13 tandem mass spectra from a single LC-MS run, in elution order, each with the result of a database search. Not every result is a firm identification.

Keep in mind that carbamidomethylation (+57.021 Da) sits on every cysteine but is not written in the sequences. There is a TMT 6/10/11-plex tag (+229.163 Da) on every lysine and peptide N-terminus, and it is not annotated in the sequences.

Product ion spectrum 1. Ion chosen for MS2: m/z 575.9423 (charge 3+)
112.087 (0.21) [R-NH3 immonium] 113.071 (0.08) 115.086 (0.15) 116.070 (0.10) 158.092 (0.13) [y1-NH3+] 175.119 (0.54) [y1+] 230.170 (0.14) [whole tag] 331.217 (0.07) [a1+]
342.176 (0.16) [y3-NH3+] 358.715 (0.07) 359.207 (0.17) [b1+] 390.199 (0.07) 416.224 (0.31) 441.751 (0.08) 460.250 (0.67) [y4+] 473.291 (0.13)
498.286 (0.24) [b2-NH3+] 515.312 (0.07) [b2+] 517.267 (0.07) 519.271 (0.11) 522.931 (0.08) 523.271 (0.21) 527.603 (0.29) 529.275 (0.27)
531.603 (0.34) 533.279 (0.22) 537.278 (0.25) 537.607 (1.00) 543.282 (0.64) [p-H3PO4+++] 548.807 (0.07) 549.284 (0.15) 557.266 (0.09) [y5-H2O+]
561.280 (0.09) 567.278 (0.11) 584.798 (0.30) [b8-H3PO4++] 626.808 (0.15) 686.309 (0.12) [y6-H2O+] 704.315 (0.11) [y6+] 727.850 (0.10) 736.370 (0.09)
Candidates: {"ERPSS(ph)REDTPSR": "45%", "ERPS(ph)SREDTPSR": "45%"}
The peaks do not settle the modification site.

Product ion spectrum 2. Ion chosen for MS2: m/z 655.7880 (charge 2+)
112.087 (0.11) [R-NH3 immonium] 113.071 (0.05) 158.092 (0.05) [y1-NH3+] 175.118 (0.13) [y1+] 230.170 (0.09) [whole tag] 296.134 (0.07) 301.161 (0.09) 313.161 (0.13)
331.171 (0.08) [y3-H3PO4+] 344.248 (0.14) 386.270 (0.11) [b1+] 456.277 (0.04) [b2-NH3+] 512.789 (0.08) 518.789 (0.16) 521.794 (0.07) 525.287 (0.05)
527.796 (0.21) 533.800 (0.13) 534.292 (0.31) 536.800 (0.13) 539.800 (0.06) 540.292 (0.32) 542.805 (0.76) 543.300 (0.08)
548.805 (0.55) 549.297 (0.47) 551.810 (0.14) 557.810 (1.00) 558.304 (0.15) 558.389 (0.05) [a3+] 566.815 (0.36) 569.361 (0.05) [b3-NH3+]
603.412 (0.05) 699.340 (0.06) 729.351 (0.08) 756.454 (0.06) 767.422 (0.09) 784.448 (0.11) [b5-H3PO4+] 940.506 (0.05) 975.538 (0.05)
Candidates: {"RSIS(ph)ESS(ph)R": "60%", "RSIS(ph)ES(ph)SR": "20%", "RS(ph)ISESS(ph)R": "5%"}
The peaks do not settle the modification site.

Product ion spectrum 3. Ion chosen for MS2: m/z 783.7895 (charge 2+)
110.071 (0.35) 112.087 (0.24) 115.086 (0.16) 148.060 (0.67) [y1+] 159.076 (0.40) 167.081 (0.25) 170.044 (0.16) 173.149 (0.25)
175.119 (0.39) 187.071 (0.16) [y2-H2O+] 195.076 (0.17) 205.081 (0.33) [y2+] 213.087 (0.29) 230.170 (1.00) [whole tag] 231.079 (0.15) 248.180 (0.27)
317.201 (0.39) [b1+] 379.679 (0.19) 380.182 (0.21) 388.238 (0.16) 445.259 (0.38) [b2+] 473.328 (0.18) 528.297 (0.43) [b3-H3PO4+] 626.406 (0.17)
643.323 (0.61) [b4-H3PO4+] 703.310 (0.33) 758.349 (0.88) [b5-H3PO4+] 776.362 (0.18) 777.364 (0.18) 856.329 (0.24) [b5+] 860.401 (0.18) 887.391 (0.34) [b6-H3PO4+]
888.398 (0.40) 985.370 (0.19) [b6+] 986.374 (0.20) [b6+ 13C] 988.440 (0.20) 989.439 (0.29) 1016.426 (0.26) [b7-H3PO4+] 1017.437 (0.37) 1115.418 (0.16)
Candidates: {"SQT(ph)DDEEM(ox)TGE": "99%"}

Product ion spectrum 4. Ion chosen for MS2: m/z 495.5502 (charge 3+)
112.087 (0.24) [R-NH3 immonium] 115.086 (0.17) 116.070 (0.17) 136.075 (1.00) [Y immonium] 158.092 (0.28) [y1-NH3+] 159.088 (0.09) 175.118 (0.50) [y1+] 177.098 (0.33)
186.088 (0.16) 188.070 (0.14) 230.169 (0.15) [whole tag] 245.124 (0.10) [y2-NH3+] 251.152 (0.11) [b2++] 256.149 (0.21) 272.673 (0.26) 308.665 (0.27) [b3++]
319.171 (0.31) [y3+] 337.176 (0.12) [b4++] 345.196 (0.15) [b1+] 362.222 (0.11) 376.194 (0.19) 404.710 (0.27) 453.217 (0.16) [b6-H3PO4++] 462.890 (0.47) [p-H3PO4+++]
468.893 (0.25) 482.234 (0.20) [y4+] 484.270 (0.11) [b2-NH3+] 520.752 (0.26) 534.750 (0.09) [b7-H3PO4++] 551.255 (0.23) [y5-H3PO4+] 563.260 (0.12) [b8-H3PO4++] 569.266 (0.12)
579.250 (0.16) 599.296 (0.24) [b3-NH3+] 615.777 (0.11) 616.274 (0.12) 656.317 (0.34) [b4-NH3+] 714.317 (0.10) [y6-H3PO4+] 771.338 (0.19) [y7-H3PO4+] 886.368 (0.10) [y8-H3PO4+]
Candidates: {"DRDGYS(ph)YGSR": "99%"}

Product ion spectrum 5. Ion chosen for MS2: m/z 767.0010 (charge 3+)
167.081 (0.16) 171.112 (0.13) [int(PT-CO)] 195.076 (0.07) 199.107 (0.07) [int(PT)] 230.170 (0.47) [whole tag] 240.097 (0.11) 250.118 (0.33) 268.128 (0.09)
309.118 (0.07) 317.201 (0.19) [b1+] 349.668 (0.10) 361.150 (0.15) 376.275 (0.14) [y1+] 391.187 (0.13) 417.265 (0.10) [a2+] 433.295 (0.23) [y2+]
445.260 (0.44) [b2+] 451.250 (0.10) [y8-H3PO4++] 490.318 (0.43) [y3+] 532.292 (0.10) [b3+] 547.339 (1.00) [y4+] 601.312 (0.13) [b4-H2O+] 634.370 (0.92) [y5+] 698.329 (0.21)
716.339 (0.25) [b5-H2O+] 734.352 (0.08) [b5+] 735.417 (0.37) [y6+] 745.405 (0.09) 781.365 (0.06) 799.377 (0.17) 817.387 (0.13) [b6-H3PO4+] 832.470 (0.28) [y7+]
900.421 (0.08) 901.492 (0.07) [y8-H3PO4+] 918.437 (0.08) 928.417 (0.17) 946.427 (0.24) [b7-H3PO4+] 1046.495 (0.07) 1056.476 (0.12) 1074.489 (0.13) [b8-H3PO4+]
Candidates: {"SQSSDT(ph)EQQS(ph)PTSGGGK": "85%", "SQSS(ph)DTEQQS(ph)PTSGGGK": "15%"}
The peaks do not settle the modification site.

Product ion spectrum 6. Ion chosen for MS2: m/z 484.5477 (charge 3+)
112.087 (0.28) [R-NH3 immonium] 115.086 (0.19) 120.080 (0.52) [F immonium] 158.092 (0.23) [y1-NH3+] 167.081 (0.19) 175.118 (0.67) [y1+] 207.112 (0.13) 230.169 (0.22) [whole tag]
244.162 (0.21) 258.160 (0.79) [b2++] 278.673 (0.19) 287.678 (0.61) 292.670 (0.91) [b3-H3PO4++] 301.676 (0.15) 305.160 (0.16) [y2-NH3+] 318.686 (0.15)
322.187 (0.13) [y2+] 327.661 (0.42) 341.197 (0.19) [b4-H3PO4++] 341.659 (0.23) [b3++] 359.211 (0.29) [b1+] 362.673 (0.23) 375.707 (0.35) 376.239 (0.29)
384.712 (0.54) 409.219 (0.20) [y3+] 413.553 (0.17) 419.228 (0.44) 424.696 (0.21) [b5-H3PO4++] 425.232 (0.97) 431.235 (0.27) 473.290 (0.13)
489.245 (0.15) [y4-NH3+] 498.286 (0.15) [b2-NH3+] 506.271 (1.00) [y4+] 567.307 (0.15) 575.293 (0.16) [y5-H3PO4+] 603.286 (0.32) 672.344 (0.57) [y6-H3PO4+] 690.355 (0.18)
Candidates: {"ERS(ph)PS(ph)PSFR": "99%"}

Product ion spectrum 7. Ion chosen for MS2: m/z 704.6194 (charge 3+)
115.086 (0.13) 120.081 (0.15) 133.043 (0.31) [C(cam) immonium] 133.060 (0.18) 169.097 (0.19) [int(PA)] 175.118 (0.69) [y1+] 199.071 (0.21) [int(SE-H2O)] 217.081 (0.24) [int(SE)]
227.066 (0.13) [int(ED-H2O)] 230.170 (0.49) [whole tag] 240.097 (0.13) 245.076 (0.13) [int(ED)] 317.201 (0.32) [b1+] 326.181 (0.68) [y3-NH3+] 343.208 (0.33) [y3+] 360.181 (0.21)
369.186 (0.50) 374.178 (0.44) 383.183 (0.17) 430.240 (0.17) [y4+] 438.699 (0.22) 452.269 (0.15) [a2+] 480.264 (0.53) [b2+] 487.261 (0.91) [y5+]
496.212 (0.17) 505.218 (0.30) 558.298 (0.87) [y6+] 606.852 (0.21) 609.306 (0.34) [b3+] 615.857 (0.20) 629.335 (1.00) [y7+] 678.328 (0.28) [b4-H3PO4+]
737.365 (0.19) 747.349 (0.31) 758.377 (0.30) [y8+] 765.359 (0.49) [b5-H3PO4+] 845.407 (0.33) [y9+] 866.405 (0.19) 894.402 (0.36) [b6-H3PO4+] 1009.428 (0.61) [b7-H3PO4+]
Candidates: {"SYES(ph)SEDCSEAAGSPAR": "70%", "SYESS(ph)EDCSEAAGSPAR": "25%"}
The peaks do not settle the modification site.

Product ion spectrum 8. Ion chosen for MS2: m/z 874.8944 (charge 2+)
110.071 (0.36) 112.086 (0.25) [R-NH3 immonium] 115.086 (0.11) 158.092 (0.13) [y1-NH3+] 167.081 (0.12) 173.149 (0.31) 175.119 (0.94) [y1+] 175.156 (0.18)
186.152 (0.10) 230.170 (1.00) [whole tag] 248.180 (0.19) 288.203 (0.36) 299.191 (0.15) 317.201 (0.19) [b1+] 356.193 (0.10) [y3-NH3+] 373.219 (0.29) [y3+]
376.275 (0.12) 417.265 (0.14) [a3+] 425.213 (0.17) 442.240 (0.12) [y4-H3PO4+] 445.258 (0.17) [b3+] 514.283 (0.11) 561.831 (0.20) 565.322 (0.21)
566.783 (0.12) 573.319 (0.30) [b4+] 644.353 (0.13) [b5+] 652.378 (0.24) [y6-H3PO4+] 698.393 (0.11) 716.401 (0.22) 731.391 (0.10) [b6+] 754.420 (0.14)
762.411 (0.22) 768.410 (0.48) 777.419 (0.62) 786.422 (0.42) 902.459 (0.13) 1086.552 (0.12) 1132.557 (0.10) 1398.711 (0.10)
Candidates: {"SGAQASST(ph)PLS(ph)PTR": "70%", "SGAQASS(ph)TPLS(ph)PTR": "25%"}
The peaks do not settle the modification site.

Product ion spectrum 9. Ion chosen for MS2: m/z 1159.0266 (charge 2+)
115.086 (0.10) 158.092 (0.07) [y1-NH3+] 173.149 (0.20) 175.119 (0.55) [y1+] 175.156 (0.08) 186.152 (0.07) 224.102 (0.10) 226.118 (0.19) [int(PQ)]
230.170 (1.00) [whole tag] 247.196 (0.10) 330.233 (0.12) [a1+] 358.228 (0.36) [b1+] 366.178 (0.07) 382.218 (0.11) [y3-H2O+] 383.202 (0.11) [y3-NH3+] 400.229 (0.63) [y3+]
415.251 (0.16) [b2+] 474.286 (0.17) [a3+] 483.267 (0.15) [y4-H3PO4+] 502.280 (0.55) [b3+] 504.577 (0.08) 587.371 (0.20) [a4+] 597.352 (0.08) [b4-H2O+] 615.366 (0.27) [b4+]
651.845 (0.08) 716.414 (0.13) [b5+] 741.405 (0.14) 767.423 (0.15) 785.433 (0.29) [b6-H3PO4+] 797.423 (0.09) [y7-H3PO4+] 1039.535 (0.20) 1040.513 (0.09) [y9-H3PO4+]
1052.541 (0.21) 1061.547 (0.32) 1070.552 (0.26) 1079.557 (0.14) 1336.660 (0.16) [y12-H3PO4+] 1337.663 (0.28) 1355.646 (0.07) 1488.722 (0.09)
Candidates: {"QGSITS(ph)PQANEQSVT(ph)PQR": "98%"}

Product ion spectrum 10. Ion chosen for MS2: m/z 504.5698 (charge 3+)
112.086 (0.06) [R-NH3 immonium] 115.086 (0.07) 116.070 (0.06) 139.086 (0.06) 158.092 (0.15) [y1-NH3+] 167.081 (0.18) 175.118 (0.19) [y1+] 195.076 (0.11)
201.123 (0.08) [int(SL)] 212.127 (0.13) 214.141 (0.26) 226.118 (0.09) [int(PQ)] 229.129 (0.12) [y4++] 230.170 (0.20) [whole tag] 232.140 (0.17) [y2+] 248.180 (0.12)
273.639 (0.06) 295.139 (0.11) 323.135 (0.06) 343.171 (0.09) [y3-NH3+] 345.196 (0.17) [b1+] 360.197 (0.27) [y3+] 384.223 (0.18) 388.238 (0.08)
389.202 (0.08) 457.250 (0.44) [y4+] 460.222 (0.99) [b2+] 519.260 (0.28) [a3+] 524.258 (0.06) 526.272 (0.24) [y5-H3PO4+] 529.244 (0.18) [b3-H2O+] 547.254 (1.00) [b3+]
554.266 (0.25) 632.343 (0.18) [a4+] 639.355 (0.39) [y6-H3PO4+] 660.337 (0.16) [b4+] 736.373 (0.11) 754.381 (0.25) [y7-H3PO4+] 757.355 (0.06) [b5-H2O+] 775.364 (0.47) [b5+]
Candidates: {"DDSLDLS(ph)PQGR": "99%"}

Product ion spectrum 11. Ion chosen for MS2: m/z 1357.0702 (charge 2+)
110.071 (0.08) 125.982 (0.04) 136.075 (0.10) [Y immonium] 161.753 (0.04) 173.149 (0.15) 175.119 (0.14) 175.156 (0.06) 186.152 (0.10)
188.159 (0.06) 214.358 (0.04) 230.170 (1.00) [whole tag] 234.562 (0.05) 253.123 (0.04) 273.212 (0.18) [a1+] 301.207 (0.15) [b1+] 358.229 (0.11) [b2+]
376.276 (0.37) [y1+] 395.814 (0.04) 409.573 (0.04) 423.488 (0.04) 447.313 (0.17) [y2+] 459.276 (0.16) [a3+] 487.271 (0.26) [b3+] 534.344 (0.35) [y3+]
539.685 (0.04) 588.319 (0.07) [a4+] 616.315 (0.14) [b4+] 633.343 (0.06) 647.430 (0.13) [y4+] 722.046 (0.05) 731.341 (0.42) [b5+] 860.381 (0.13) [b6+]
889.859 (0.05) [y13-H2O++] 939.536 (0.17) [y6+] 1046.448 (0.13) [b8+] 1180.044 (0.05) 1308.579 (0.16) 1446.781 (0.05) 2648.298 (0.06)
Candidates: {"AGEEDEGEEDS(ph)DSDYEISAK": "55%", "AGEEDEGEEDSDS(ph)DYEISAK": "40%"}
The peaks do not settle the modification site.

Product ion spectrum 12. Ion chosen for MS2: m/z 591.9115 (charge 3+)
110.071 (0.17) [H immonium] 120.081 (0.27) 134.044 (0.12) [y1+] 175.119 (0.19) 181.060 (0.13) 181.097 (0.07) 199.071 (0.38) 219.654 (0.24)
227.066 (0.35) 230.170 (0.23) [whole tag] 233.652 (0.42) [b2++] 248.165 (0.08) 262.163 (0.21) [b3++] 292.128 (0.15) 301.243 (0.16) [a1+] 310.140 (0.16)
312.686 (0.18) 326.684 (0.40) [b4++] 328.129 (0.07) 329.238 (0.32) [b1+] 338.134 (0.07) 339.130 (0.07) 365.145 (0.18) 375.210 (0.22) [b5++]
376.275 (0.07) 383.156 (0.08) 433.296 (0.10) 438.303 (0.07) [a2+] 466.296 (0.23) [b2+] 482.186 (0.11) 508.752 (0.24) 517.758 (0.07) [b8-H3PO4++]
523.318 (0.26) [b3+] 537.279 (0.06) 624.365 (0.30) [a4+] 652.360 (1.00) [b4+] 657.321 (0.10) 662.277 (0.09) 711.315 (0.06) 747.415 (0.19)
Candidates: {"VHGEPTS(ph)DLS(ph)DID": "60%", "VHGEPT(ph)SDLS(ph)DID": "35%"}
The peaks do not settle the modification site.

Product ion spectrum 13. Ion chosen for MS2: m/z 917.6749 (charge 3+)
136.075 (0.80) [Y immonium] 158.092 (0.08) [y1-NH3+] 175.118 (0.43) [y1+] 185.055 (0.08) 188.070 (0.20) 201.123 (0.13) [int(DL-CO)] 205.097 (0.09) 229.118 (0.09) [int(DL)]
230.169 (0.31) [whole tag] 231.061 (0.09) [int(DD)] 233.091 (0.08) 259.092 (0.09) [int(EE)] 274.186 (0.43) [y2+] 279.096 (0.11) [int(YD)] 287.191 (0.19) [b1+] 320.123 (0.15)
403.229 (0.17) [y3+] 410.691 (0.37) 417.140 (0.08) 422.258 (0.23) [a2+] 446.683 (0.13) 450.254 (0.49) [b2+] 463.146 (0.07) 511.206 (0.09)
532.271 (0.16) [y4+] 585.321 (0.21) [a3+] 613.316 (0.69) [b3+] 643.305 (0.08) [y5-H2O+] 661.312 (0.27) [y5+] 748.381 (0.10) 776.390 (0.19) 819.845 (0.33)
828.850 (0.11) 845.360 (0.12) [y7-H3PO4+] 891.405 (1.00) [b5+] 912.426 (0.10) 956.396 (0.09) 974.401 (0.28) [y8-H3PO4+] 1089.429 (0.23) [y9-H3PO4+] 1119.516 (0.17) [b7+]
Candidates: {"GYYYDLDDS(ph)YDES(ph)DEEEVR": "90%", "GYYYDLDDSY(ph)DES(ph)DEEEVR": "10%"}
The peaks do not settle the modification site.

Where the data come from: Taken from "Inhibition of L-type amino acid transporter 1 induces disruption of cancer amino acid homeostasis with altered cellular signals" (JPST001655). The material is from Homo sapiens. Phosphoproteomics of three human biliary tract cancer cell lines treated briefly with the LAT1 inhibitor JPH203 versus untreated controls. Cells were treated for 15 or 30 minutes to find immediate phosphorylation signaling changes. Sample conditions: material: biliary tract cancer cells; strain: KKU-100; time: 15 min; extract: Fe(III)-IMAC phosphopeptide enrichment. For digestion, trypsin was used. MS used: Q Exactive.